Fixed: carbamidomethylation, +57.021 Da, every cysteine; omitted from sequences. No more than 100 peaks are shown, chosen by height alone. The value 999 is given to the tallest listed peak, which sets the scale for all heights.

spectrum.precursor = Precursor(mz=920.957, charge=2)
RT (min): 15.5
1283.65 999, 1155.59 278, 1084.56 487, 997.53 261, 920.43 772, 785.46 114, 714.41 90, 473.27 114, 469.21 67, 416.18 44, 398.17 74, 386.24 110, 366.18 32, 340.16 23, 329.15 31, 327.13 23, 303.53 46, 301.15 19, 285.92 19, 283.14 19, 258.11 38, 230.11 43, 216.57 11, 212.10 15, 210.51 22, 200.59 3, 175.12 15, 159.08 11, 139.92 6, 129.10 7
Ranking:
* SAAADAAGAASPDALQSPAAK: 0.99
Modified residues: none; Formula: C76H125N23O30; Calculated mass: 1839.8963 Da; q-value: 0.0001; Protein: Uncharacterized protein (CHLRE_09g396438v5, A0A2K3DEL6); Protein positions: 1540-1560; Order not shown by the fragments: S1-A2, G8-A9, P12-D13, L15-Q16, P18-K21
Fragment matches:
- 386.24: y4
- 473.27: y5
- 714.41: y7
- 785.46: y8
- 997.53: y10
- 1084.56: y11
- 1155.59: y12
- 1283.65: y14
- 159.08: b2
- 230.11: b3
- 301.15: b4
- 416.18: b5
- 129.10: y1-H2O
- 212.10: b3-H2O
- 283.14: b4-H2O
- 398.17: b5-H2O
- 469.21: b6-H2O
- 258.11: int. AAD
- 329.15: int. AAAD

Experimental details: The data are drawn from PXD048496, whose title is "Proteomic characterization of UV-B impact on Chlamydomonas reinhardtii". Taxonomy: Chlamydomonas reinhardtii. Sample details: material: cells, membrane-enriched pellet; treatment: control (UV-B blocked); time: 16 h; medium: High Salt Medium. Proteins were cut into peptides with trypsin. The instrument used was Q Exactive HF.